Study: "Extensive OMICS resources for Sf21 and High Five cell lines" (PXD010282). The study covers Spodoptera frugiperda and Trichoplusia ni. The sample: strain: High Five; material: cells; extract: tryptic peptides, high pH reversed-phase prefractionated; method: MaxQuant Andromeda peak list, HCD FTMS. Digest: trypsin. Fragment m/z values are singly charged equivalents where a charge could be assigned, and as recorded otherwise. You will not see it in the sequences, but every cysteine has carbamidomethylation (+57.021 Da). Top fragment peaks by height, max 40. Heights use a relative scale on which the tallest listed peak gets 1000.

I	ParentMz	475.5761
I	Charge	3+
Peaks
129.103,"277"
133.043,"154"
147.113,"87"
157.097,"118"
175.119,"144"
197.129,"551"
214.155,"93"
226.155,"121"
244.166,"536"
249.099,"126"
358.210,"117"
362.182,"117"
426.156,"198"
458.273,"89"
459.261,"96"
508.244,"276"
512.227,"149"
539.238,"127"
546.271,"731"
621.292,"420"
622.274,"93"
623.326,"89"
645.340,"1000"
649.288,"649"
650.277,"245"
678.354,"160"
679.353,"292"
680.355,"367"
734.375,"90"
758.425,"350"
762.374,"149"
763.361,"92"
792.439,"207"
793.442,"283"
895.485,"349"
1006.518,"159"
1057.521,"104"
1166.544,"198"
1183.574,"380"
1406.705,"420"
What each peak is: 147.113 -> y1 +K | 244.166 -> y2 +P | 358.210 -> y3 +N | 546.271 -> y5 +GM | 645.340 -> y6 +V | 758.425 -> y7 +I | 895.485 -> y8 +H | 1183.574 -> y10 +CQ | 129.103 -> y1-18 | 226.155 -> y2-18 | 1006.518 -> y9-17 | 1166.544 -> y10-17 | 512.227 -> b4-18 | 649.288 -> b5-18 | 650.277 -> b5-17 | 762.374 -> b6-18 | 763.361 -> b6-17 | 214.155 -> a2 | 157.097 -> internal VG | 426.156 -> internal CQH | 539.238 -> internal LCQH | 133.043 -> imm. C(cam)
Candidate: QLCQHIVGMNPK
P(correct): 99%
Molecular formula: C60H101N19O17S2 | Backbone bonds with an ion: 8 of 11 | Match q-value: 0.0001 | Source protein: Elongation factor Ts, mitochondrial (LOC113493195, A0A7E5VEY4) | Organism: Trichoplusia ni